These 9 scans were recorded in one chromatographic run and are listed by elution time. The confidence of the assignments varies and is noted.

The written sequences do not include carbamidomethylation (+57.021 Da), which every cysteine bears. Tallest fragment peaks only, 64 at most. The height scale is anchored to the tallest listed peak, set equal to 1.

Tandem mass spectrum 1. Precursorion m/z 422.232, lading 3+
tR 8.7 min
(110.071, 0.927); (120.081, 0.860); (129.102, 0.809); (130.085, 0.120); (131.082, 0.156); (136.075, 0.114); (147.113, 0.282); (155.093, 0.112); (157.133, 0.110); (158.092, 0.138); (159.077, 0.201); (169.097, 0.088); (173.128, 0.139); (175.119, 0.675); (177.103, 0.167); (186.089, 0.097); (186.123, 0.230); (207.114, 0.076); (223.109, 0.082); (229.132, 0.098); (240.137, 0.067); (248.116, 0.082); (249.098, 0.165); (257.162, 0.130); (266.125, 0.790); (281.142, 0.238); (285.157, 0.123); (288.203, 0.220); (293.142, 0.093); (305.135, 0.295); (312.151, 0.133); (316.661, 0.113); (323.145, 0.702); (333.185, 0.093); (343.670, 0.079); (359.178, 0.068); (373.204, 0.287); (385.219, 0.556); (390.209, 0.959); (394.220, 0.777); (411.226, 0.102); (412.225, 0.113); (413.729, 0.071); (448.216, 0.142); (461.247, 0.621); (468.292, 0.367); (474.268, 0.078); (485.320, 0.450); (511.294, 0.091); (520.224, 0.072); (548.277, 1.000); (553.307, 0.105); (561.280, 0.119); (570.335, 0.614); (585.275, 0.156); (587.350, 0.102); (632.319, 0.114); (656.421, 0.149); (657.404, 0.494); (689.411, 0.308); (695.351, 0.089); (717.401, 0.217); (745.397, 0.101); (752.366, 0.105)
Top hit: unidentified

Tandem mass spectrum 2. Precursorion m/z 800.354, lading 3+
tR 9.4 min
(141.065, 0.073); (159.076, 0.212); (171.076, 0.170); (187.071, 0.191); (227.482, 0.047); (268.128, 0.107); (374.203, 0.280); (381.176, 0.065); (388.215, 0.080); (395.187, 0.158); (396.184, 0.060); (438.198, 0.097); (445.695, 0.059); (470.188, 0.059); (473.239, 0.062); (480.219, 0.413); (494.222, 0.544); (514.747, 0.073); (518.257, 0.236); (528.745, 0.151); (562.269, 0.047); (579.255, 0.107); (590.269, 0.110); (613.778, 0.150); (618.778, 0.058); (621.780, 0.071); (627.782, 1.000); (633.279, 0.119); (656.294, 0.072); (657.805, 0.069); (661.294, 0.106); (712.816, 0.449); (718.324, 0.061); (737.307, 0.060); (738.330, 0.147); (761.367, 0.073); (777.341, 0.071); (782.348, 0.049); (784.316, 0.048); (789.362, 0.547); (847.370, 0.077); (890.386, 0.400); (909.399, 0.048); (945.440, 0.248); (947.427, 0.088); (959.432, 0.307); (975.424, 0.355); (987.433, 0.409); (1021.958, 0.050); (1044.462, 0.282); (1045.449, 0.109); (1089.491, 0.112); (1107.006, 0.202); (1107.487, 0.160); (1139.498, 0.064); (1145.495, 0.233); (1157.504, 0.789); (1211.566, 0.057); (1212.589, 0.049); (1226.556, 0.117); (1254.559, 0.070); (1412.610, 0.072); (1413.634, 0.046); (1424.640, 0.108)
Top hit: GEP(ox)GPQGHAGAP(ox)GPP(ox)GPP(ox)GSDGSP(ox)GGK - 70%
Identified fragments:
(141.065, 0.073) ?; (159.076, 0.212) a2; (171.076, 0.170) internal-P(ox)G; (187.071, 0.191) b2; (227.482, 0.047) ?; (268.128, 0.107) internal-P(ox)GP; (374.203, 0.280) y4; (381.176, 0.065) internal-P(ox)GPP(ox); (388.215, 0.080) ?; (395.187, 0.158) ?; (396.184, 0.060) internal-P(ox)GPQ; (438.198, 0.097) internal-P(ox)GPP(ox)G; (445.695, 0.059) y10^2; (470.188, 0.059) internal-PP(ox)GSD; (473.239, 0.062) ?; (480.219, 0.413) ?; (494.222, 0.544) y11^2; (514.747, 0.073) ?; (518.257, 0.236) y6; (528.745, 0.151) ?; (562.269, 0.047) ?; (579.255, 0.107) y13^2; (590.269, 0.110) internal-P(ox)GPQGH; (613.778, 0.150) ?; (618.778, 0.058) y14-H2O^2; (621.780, 0.071) b14^2; (627.782, 1.000) y14^2; (633.279, 0.119) y7; (656.294, 0.072) y15^2; (657.805, 0.069) ?; (661.294, 0.106) ?; (712.816, 0.449) y16^2; (718.324, 0.061) ?; (737.307, 0.060) ?; (738.330, 0.147) y25^3; (761.367, 0.073) ?; (777.341, 0.071) y9; (782.348, 0.049) ?; (784.316, 0.048) ?; (789.362, 0.547) ?; (847.370, 0.077) b9; (890.386, 0.400) y10; (909.399, 0.048) y21^2; (945.440, 0.248) ?; (947.427, 0.088) a11; (959.432, 0.307) ?; (975.424, 0.355) b11; (987.433, 0.409) y11; (1021.958, 0.050) y23^2; (1044.462, 0.282) y12; (1045.449, 0.109) ?; (1089.491, 0.112) ?; (1107.006, 0.202) y25^2; (1107.487, 0.160) ?; (1139.498, 0.064) y13-H2O; (1145.495, 0.233) b13; (1157.504, 0.789) y13; (1211.566, 0.057) ?; (1212.589, 0.049) ?; (1226.556, 0.117) ?; (1254.559, 0.070) y14; (1412.610, 0.072) b16; (1413.634, 0.046) ?; (1424.640, 0.108) y16

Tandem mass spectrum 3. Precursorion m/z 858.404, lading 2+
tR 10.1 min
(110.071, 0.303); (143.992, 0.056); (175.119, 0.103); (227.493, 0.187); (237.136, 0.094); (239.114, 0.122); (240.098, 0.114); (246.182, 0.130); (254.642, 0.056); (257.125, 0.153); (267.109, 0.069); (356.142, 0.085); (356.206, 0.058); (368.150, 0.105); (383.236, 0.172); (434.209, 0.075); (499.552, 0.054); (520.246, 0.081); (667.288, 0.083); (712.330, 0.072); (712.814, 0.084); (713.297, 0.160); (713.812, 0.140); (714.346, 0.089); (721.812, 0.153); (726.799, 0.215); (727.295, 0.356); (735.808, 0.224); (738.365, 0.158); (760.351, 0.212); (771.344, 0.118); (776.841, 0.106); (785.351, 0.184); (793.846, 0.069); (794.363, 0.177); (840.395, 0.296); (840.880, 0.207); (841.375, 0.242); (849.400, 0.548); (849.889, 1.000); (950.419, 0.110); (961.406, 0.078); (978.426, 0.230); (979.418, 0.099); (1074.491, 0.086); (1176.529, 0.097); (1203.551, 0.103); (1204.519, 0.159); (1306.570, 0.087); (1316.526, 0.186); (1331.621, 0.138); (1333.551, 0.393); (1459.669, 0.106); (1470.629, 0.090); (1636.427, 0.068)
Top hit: QQQQESQVPEEHVK, carrying a sodium ion in place of a proton (+21.982 Da) at an undetermined site - 90%
Protein match: Involucrin (IVL, A0ABI0P6Q9)
Identified fragments:
(110.071, 0.303) imm. H; (143.992, 0.056) ?; (175.119, 0.103) ?; (227.493, 0.187) ?; (237.136, 0.094) internal-HV; (239.114, 0.122) b2-H2O; (240.098, 0.114) b2-NH3; (246.182, 0.130) y2; (254.642, 0.056) ?; (257.125, 0.153) b2; (267.109, 0.069) internal-EH; (356.142, 0.085) internal-PEE; (356.206, 0.058) ?; (368.150, 0.105) b3-NH3; (383.236, 0.172) y3; (434.209, 0.075) ?; (499.552, 0.054) ?; (520.246, 0.081) ?; (667.288, 0.083) ?; (712.330, 0.072) ?; (712.814, 0.084) ?; (713.297, 0.160) ?; (713.812, 0.140) ?; (714.346, 0.089) ?; (721.812, 0.153) ?; (726.799, 0.215) b12-H2O^2; (727.295, 0.356) b12-NH3^2; (735.808, 0.224) b12^2; (738.365, 0.158) y6; (760.351, 0.212) ?; (771.344, 0.118) ?; (776.841, 0.106) b13-NH3^2; (785.351, 0.184) b13^2; (793.846, 0.069) ?; (794.363, 0.177) y13^2; (840.395, 0.296) ?; (840.880, 0.207) ?; (841.375, 0.242) ?; (849.400, 0.548) precursor-H2O^2; (849.889, 1.000) precursor-NH3^2; (950.419, 0.110) a8; (961.406, 0.078) b8-NH3; (978.426, 0.230) b8; (979.418, 0.099) ?; (1074.491, 0.086) ?; (1176.529, 0.097) ?; (1203.551, 0.103) y10; (1204.519, 0.159) b10; (1306.570, 0.087) ?; (1316.526, 0.186) b11-NH3; (1331.621, 0.138) y11; (1333.551, 0.393) b11; (1459.669, 0.106) y12; (1470.629, 0.090) b12; (1636.427, 0.068) ?

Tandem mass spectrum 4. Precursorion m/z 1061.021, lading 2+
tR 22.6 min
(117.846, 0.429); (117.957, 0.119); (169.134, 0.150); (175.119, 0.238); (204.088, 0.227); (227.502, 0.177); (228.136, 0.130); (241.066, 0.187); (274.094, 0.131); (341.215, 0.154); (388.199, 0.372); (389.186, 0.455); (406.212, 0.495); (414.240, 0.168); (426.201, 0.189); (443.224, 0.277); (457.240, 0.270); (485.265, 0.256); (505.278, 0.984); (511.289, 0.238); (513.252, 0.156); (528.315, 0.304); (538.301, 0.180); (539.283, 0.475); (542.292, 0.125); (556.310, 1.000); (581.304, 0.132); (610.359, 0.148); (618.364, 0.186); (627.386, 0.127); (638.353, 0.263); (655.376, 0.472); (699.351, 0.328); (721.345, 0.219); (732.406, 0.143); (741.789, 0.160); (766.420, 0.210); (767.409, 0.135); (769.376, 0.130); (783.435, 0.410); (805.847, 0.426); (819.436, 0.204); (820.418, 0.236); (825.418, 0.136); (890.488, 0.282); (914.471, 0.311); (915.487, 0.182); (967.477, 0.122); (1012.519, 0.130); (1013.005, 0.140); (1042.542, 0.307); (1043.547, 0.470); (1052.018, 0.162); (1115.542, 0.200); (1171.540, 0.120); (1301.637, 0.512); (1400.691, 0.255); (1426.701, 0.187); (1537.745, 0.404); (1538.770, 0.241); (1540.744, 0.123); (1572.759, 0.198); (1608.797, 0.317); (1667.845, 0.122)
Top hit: PMQGVAHVSVCQKPYTYR - 90%
Cleavages seen: 7 of 17 | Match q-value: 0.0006 | Protein match: Alpha-2-macroglobulin like 1 (A2ML1, F1MB32) | Stretches of unproven order: P1-V5, S9-V10, C11-K13, P14-Y17
Identified fragments:
(117.846, 0.429) ?; (117.957, 0.119) ?; (169.134, 0.150) ?; (175.119, 0.238) y1; (204.088, 0.227) ?; (227.502, 0.177) ?; (228.136, 0.130) ?; (241.066, 0.187) ?; (274.094, 0.131) ?; (341.215, 0.154) ?; (388.199, 0.372) ?; (389.186, 0.455) ?; (406.212, 0.495) ?; (414.240, 0.168) ?; (426.201, 0.189) ?; (443.224, 0.277) ?; (457.240, 0.270) ?; (485.265, 0.256) ?; (505.278, 0.984) ?; (511.289, 0.238) ?; (513.252, 0.156) b5; (528.315, 0.304) ?; (538.301, 0.180) ?; (539.283, 0.475) ?; (542.292, 0.125) ?; (556.310, 1.000) ?; (581.304, 0.132) ?; (610.359, 0.148) ?; (618.364, 0.186) ?; (627.386, 0.127) ?; (638.353, 0.263) ?; (655.376, 0.472) ?; (699.351, 0.328) y5; (721.345, 0.219) b7; (732.406, 0.143) ?; (741.789, 0.160) ?; (766.420, 0.210) ?; (767.409, 0.135) ?; (769.376, 0.130) y12^2; (783.435, 0.410) ?; (805.847, 0.426) ?; (819.436, 0.204) ?; (820.418, 0.236) b8; (825.418, 0.136) ?; (890.488, 0.282) ?; (914.471, 0.311) ?; (915.487, 0.182) ?; (967.477, 0.122) ?; (1012.519, 0.130) ?; (1013.005, 0.140) ?; (1042.542, 0.307) ?; (1043.547, 0.470) ?; (1052.018, 0.162) precursor-H2O^2; (1115.542, 0.200) y8; (1171.540, 0.120) ?; (1301.637, 0.512) y10; (1400.691, 0.255) y11; (1426.701, 0.187) ?; (1537.745, 0.404) y12; (1538.770, 0.241) ?; (1540.744, 0.123) ?; (1572.759, 0.198) ?; (1608.797, 0.317) y13; (1667.845, 0.122) ?

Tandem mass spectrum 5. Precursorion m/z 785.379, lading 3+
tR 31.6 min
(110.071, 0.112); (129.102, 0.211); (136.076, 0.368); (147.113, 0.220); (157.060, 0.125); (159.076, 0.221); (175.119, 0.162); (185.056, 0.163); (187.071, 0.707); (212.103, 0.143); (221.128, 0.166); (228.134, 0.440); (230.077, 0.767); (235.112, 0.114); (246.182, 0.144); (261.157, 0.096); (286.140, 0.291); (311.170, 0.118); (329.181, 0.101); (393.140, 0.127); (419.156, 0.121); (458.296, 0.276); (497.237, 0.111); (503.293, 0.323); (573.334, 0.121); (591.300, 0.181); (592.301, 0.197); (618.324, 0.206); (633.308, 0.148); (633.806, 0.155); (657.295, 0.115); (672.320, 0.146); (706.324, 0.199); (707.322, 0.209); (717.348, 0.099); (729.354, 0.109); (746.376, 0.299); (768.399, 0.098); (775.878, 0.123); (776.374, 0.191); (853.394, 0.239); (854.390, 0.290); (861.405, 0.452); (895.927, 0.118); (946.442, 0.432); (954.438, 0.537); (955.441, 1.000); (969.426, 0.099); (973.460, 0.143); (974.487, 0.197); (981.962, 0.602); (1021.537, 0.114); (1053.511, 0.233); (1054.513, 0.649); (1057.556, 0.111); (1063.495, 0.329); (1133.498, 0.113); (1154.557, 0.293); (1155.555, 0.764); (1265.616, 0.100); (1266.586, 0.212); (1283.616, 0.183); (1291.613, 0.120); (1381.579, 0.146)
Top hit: NNYATM(ox)RPVSTEIDQDTINR - 30% / NNYATMRP(ox)VSTEIDQDTINR - 10%
Positional isomers that this scan does not fully resolve.
Identified fragments under the best match:
(110.071, 0.112) ?; (129.102, 0.211) ?; (136.076, 0.368) imm. Y; (147.113, 0.220) ?; (157.060, 0.125) ?; (159.076, 0.221) ?; (175.119, 0.162) y1; (185.056, 0.163) ?; (187.071, 0.707) ?; (212.103, 0.143) ?; (221.128, 0.166) ?; (228.134, 0.440) ?; (230.077, 0.767) ?; (235.112, 0.114) ?; (246.182, 0.144) ?; (261.157, 0.096) ?; (286.140, 0.291) ?; (311.170, 0.118) internal-TIN-H2O; (329.181, 0.101) internal-TIN; (393.140, 0.127) ?; (419.156, 0.121) ?; (458.296, 0.276) ?; (497.237, 0.111) ?; (503.293, 0.323) y4; (573.334, 0.121) ?; (591.300, 0.181) ?; (592.301, 0.197) ?; (618.324, 0.206) y5; (633.308, 0.148) ?; (633.806, 0.155) ?; (657.295, 0.115) ?; (672.320, 0.146) ?; (706.324, 0.199) ?; (707.322, 0.209) ?; (717.348, 0.099) ?; (729.354, 0.109) y6-NH3; (746.376, 0.299) y6; (768.399, 0.098) ?; (775.878, 0.123) ?; (776.374, 0.191) ?; (853.394, 0.239) ?; (854.390, 0.290) ?; (861.405, 0.452) y7; (895.927, 0.118) y15^2; (946.442, 0.432) ?; (954.438, 0.537) ?; (955.441, 1.000) ?; (969.426, 0.099) ?; (973.460, 0.143) y17-NH3^2; (974.487, 0.197) y8; (981.962, 0.602) ?; (1021.537, 0.114) ?; (1053.511, 0.233) ?; (1054.513, 0.649) y18-H2O^2; (1057.556, 0.111) ?; (1063.495, 0.329) b9; (1133.498, 0.113) b10-NH3; (1154.557, 0.293) ?; (1155.555, 0.764) ?; (1265.616, 0.100) ?; (1266.586, 0.212) ?; (1283.616, 0.183) ?; (1291.613, 0.120) y11; (1381.579, 0.146) ?

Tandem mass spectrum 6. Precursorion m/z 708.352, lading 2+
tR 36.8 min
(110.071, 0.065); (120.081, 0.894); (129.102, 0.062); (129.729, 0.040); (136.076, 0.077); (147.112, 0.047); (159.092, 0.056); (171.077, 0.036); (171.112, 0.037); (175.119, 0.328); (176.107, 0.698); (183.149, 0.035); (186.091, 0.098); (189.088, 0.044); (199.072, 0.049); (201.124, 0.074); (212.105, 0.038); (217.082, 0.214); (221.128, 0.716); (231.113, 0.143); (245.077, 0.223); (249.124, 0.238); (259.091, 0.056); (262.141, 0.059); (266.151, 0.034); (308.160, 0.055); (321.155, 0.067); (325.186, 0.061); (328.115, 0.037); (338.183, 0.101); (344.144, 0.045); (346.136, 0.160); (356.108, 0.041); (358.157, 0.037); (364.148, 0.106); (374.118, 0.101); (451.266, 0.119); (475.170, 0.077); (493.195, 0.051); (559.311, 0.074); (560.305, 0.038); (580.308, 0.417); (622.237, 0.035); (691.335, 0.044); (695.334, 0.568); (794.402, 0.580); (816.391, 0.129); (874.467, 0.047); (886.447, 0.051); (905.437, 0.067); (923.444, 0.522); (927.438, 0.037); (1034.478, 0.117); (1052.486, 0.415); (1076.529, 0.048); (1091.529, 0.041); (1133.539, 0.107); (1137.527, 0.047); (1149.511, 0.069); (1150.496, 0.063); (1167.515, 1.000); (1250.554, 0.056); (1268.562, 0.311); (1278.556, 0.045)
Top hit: NPLFQPCPSLN(deam)K - 35%
Identified fragments:
(110.071, 0.065) ?; (120.081, 0.894) imm. F; (129.102, 0.062) y1-H2O; (129.729, 0.040) ?; (136.076, 0.077) ?; (147.112, 0.047) y1; (159.092, 0.056) ?; (171.077, 0.036) ?; (171.112, 0.037) ?; (175.119, 0.328) ?; (176.107, 0.698) ?; (183.149, 0.035) ?; (186.091, 0.098) ?; (189.088, 0.044) ?; (199.072, 0.049) ?; (201.124, 0.074) ?; (212.105, 0.038) b2; (217.082, 0.214) ?; (221.128, 0.716) ?; (231.113, 0.143) ?; (245.077, 0.223) ?; (249.124, 0.238) ?; (259.091, 0.056) ?; (262.141, 0.059) y2; (266.151, 0.034) ?; (308.160, 0.055) b3-NH3; (321.155, 0.067) ?; (325.186, 0.061) b3; (328.115, 0.037) ?; (338.183, 0.101) ?; (344.144, 0.045) ?; (346.136, 0.160) ?; (356.108, 0.041) ?; (358.157, 0.037) ?; (364.148, 0.106) ?; (374.118, 0.101) ?; (451.266, 0.119) ?; (475.170, 0.077) ?; (493.195, 0.051) ?; (559.311, 0.074) y5; (560.305, 0.038) ?; (580.308, 0.417) ?; (622.237, 0.035) ?; (691.335, 0.044) ?; (695.334, 0.568) ?; (794.402, 0.580) ?; (816.391, 0.129) y7; (874.467, 0.047) ?; (886.447, 0.051) ?; (905.437, 0.067) ?; (923.444, 0.522) ?; (927.438, 0.037) y8-NH3; (1034.478, 0.117) ?; (1052.486, 0.415) ?; (1076.529, 0.048) ?; (1091.529, 0.041) y9; (1133.539, 0.107) ?; (1137.527, 0.047) b10-NH3; (1149.511, 0.069) ?; (1150.496, 0.063) ?; (1167.515, 1.000) ?; (1250.554, 0.056) ?; (1268.562, 0.311) ?; (1278.556, 0.045) ?

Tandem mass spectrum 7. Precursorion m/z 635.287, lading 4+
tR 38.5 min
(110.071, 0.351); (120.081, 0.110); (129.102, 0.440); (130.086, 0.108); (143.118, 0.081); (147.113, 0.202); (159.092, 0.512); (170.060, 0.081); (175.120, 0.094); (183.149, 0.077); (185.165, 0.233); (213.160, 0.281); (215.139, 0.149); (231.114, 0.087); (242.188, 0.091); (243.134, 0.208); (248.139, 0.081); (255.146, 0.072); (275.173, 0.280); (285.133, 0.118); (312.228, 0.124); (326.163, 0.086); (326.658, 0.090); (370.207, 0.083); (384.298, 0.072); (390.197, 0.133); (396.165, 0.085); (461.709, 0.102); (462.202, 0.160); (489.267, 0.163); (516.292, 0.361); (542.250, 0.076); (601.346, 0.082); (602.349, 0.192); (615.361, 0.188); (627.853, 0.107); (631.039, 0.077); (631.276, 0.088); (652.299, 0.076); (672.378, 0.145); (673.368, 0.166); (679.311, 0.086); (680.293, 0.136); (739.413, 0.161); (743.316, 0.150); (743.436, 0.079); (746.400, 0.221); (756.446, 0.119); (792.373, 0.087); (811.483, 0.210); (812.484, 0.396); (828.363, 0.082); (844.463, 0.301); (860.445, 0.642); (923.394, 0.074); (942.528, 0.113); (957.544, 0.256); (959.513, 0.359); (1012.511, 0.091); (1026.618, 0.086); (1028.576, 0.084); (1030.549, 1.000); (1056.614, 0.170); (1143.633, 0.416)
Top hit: QFHFHWGITD(-h2o)DCGSEHLVDGAK - 10% / QFHFHWGITDD(-h2o)CGSEHLVDGAK - 10% / QFHFHWGIT(-h2o)DDCGSEHLVDGAK - 10%
Positional isomers that this scan does not fully resolve.
Identified fragments under the best match:
(110.071, 0.351) imm. H; (120.081, 0.110) imm. F; (129.102, 0.440) y1-H2O; (130.086, 0.108) y1-NH3; (143.118, 0.081) ?; (147.113, 0.202) y1; (159.092, 0.512) imm. W; (170.060, 0.081) ?; (175.120, 0.094) ?; (183.149, 0.077) ?; (185.165, 0.233) ?; (213.160, 0.281) ?; (215.139, 0.149) ?; (231.114, 0.087) ?; (242.188, 0.091) ?; (243.134, 0.208) ?; (248.139, 0.081) a2; (255.146, 0.072) ?; (275.173, 0.280) y3; (285.133, 0.118) ?; (312.228, 0.124) ?; (326.163, 0.086) ?; (326.658, 0.090) ?; (370.207, 0.083) y7^2; (384.298, 0.072) ?; (390.197, 0.133) y4; (396.165, 0.085) b3-NH3; (461.709, 0.102) b7-H2O^2; (462.202, 0.160) y13^3; (489.267, 0.163) y5; (516.292, 0.361) ?; (542.250, 0.076) b4-H2O; (601.346, 0.082) ?; (602.349, 0.192) y6; (615.361, 0.188) ?; (627.853, 0.107) ?; (631.039, 0.077) precursor-NH3^4; (631.276, 0.088) ?; (652.299, 0.076) ?; (672.378, 0.145) ?; (673.368, 0.166) ?; (679.311, 0.086) b5-H2O; (680.293, 0.136) b5-NH3; (739.413, 0.161) y7; (743.316, 0.150) y14^2; (743.436, 0.079) ?; (746.400, 0.221) ?; (756.446, 0.119) ?; (792.373, 0.087) ?; (811.483, 0.210) ?; (812.484, 0.396) ?; (828.363, 0.082) y16^2; (844.463, 0.301) ?; (860.445, 0.642) ?; (923.394, 0.074) b7-NH3; (942.528, 0.113) ?; (957.544, 0.256) ?; (959.513, 0.359) ?; (1012.511, 0.091) y10; (1026.618, 0.086) ?; (1028.576, 0.084) ?; (1030.549, 1.000) ?; (1056.614, 0.170) ?; (1143.633, 0.416) ?

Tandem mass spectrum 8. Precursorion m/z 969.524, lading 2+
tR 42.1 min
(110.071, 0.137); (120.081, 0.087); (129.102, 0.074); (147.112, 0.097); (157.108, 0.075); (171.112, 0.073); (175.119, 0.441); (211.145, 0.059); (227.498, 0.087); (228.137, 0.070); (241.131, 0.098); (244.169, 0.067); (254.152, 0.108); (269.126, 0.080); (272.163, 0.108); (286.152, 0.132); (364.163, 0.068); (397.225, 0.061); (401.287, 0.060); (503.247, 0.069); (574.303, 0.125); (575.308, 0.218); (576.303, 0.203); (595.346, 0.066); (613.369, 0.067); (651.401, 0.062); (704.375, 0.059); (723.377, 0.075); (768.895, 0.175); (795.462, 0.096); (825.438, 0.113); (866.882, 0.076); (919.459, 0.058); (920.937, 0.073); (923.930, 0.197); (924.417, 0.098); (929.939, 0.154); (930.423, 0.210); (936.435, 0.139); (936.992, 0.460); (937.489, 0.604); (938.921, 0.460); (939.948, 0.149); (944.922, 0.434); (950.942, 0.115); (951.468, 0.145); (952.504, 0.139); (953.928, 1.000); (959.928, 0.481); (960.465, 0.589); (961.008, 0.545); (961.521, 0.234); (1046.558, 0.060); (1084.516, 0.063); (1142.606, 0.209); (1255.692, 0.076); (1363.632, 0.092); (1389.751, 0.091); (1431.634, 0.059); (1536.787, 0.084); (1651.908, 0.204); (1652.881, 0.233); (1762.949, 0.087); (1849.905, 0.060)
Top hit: REPWLLPSQYHEIIR with an M+1 precursor - 99%
Cleavages seen: 7 of 14 | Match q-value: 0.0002 | Protein match: Neutral alpha-glucosidase AB (GANAB, F1N6Y1) | Stretches of unproven order: R1-E2, P3-L5, P7-H11
Identified fragments:
(110.071, 0.137) imm. H; (120.081, 0.087) ?; (129.102, 0.074) ?; (147.112, 0.097) ?; (157.108, 0.075) y1-H2O; (171.112, 0.073) ?; (175.119, 0.441) y1; (211.145, 0.059) ?; (227.498, 0.087) ?; (228.137, 0.070) ?; (241.131, 0.098) ?; (244.169, 0.067) ?; (254.152, 0.108) ?; (269.126, 0.080) b2-NH3; (272.163, 0.108) ?; (286.152, 0.132) b2; (364.163, 0.068) ?; (397.225, 0.061) ?; (401.287, 0.060) y3; (503.247, 0.069) ?; (574.303, 0.125) ?; (575.308, 0.218) ?; (576.303, 0.203) ?; (595.346, 0.066) ?; (613.369, 0.067) ?; (651.401, 0.062) ?; (704.375, 0.059) b11^2; (723.377, 0.075) ?; (768.895, 0.175) b12^2; (795.462, 0.096) b6; (825.438, 0.113) b13^2; (866.882, 0.076) ?; (919.459, 0.058) ?; (920.937, 0.073) ?; (923.930, 0.197) ?; (924.417, 0.098) ?; (929.939, 0.154) ?; (930.423, 0.210) ?; (936.435, 0.139) ?; (936.992, 0.460) ?; (937.489, 0.604) ?; (938.921, 0.460) ?; (939.948, 0.149) ?; (944.922, 0.434) ?; (950.942, 0.115) ?; (951.468, 0.145) ?; (952.504, 0.139) ?; (953.928, 1.000) ?; (959.928, 0.481) ?; (960.465, 0.589) ?; (961.008, 0.545) ?; (961.521, 0.234) b8-H2O; (1046.558, 0.060) ?; (1084.516, 0.063) ?; (1142.606, 0.209) y9; (1255.692, 0.076) y10; (1363.632, 0.092) ?; (1389.751, 0.091) ?; (1431.634, 0.059) ?; (1536.787, 0.084) b12; (1651.908, 0.204) y13; (1652.881, 0.233) ?; (1762.949, 0.087) b14; (1849.905, 0.060) ?

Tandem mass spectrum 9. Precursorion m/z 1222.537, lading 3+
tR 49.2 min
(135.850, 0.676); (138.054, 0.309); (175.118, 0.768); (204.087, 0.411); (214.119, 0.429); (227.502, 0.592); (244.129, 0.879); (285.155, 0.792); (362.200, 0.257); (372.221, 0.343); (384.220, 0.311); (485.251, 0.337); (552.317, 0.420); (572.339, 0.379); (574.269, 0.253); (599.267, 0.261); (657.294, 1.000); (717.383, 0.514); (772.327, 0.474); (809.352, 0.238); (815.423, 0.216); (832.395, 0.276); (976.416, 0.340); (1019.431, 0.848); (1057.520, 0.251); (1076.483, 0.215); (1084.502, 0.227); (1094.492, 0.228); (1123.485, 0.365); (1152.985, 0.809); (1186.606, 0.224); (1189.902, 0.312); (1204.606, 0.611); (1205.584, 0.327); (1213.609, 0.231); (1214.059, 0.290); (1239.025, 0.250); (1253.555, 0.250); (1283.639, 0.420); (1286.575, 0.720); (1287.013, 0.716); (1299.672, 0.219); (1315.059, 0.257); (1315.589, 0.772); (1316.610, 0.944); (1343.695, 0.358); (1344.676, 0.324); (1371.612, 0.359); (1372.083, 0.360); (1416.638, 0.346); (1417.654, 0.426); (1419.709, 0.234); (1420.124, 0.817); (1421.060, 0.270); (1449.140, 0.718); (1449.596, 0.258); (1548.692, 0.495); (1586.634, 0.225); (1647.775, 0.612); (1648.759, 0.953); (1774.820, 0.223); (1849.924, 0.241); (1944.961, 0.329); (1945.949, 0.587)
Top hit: GSQGSQGPAGPP(ox)GPP(ox)GP(ox)PGPP(ox)GPSGGGYEFGFDGDFYR - 15% / GSQGSQGPAGPP(ox)GP(ox)PGPP(ox)GPP(ox)GPSGGGYEFGFDGDFYR - 15%
Positional isomers that this scan does not fully resolve.
Identified fragments under the best match:
(135.850, 0.676) ?; (138.054, 0.309) ?; (175.118, 0.768) y1; (204.087, 0.411) ?; (214.119, 0.429) ?; (227.502, 0.592) ?; (244.129, 0.879) ?; (285.155, 0.792) ?; (362.200, 0.257) ?; (372.221, 0.343) ?; (384.220, 0.311) ?; (485.251, 0.337) y3; (552.317, 0.420) ?; (572.339, 0.379) ?; (574.269, 0.253) ?; (599.267, 0.261) ?; (657.294, 1.000) y5; (717.383, 0.514) ?; (772.327, 0.474) y6; (809.352, 0.238) b10-H2O; (815.423, 0.216) ?; (832.395, 0.276) ?; (976.416, 0.340) y8; (1019.431, 0.848) y19^2; (1057.520, 0.251) ?; (1076.483, 0.215) b13-H2O; (1084.502, 0.227) ?; (1094.492, 0.228) b13; (1123.485, 0.365) y9; (1152.985, 0.809) y22^2; (1186.606, 0.224) ?; (1189.902, 0.312) ?; (1204.606, 0.611) ?; (1205.584, 0.327) ?; (1213.609, 0.231) ?; (1214.059, 0.290) ?; (1239.025, 0.250) ?; (1253.555, 0.250) ?; (1283.639, 0.420) ?; (1286.575, 0.720) y25^2; (1287.013, 0.716) ?; (1299.672, 0.219) ?; (1315.059, 0.257) y26^2; (1315.589, 0.772) ?; (1316.610, 0.944) ?; (1343.695, 0.358) ?; (1344.676, 0.324) ?; (1371.612, 0.359) y27^2; (1372.083, 0.360) ?; (1416.638, 0.346) ?; (1417.654, 0.426) ?; (1419.709, 0.234) ?; (1420.124, 0.817) y28^2; (1421.060, 0.270) ?; (1449.140, 0.718) ?; (1449.596, 0.258) ?; (1548.692, 0.495) ?; (1586.634, 0.225) y14; (1647.775, 0.612) ?; (1648.759, 0.953) ?; (1774.820, 0.223) ?; (1849.924, 0.241) ?; (1944.961, 0.329) ?; (1945.949, 0.587) ?

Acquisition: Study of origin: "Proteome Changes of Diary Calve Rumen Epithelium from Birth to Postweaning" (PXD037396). Taxon: Bos taurus. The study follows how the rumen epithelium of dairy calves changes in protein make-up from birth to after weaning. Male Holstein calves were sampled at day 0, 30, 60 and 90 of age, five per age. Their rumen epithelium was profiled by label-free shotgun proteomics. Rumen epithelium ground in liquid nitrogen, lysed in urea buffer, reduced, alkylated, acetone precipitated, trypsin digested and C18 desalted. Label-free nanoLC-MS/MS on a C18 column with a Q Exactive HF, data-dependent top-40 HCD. Recorded for this sample: strain: Holstein; material: rumen epithelium. The digest was prepared with trypsin. Instrument: Q Exactive HF; fragmentation: HCD.